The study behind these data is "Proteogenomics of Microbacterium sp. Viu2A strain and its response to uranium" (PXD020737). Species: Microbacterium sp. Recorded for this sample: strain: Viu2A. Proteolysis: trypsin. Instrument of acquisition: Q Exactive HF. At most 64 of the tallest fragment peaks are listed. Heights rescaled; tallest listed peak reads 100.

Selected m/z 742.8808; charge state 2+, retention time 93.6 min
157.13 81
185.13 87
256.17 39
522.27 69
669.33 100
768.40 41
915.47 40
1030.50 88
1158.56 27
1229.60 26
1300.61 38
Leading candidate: AIAAQDFVFPSYR [0.99]
Modified residues: none
Formula: C70H101N17O19
Share of listed intensity explained: 94%
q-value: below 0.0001
Neutral mass: 1483.747 Da
Assigned peaks:
522.27: y4
669.33: y5
768.40: y6
915.47: y7
1030.50: y8
1158.56: y9
1229.60: y10
185.13: b2
256.17: b3
157.13: a2